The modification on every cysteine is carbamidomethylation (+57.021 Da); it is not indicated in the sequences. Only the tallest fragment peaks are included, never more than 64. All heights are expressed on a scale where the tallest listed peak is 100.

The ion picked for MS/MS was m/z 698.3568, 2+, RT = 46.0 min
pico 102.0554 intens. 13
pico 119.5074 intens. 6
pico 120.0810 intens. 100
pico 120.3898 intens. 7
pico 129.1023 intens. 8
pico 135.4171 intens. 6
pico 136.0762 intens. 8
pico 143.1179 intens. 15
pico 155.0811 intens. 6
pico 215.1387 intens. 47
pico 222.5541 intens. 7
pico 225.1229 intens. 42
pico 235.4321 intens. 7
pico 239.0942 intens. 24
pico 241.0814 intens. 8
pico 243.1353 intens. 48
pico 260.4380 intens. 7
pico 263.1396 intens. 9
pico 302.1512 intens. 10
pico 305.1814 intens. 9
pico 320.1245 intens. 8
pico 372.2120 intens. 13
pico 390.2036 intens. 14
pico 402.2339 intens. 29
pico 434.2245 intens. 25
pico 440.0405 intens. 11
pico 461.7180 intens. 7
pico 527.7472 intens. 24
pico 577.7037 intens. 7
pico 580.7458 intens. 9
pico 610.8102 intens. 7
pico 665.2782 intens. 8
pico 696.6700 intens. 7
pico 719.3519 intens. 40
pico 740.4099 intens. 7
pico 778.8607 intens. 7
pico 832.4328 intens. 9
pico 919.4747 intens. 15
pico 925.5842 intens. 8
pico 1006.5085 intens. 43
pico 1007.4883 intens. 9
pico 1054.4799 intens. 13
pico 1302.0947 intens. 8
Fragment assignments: Imm-F at 120.08; b2 at 243.14; a2 at 215.14; y10 at 1006.51; b2-H2O at 225.12; y7 at 719.35; y4 at 434.22; y9 at 919.47; b3 at 390.20; a1 at 102.06; y8 at 832.43; y3 at 305.18; y1-H2O at 129.10
Proposed peptide: [+42.0106]-SLFSSIGEVESAK (high)
Mass error: +4.4 ppm
Backbone bonds with an ion: 7 of 12
Protein match: ELAV-like protein 1 (ELAVL1, Q15717)
Protein's organism: Homo sapiens
Neutral mass: 1394.699 Da
Residues the ladder does not order: S1-L2, G7-V9, S11-K13

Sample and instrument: Taxon: Homo sapiens. Peptides were fragmented with HCD.